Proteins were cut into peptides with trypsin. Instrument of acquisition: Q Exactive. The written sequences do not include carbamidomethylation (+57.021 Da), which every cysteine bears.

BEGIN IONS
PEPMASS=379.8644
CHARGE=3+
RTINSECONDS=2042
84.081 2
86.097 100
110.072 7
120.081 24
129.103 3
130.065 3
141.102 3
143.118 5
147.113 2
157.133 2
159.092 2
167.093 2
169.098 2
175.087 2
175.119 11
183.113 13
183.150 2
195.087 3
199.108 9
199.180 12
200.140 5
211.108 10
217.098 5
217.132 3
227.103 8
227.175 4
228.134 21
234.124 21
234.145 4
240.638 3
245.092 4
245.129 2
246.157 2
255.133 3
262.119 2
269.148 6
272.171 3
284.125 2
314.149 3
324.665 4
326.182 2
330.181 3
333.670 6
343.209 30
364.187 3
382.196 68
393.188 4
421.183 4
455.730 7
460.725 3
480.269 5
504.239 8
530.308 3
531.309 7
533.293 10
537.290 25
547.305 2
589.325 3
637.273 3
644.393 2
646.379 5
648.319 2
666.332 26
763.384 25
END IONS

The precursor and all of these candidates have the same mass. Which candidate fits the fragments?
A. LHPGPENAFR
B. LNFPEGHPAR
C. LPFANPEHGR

B
Ion types: b and y; matched: 1 for A, 13 for B and 1 for C.

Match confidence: 99%
Ion assignments:
86.097: Imm-L/I
382.196: y7²⁺
343.209: y3
666.332: y6
763.384: y7
537.290: y5
120.081: Imm-F
234.124: int. NF-CO
228.134: b2
175.119: y1
211.108: b2-NH3
199.108: int. PE-CO
504.239: y9-NH3²⁺
227.103: int. PE
455.730: y8²⁺
110.072: Imm-H
333.670: y6²⁺
269.148: y5²⁺
480.269: y4
200.140: a2
324.665: y6-H2O²⁺
421.183: int. PEGH
255.133: y7³⁺
195.087: int. GH
141.102: int. PA-CO
240.638: y4²⁺
217.132: int. FP-CO
648.319: y6-H2O
262.119: int. NF
326.182: y3-NH3
284.125: int. PEG
246.157: y2
167.093: int. GH-CO
169.098: int. PA
245.129: int. FP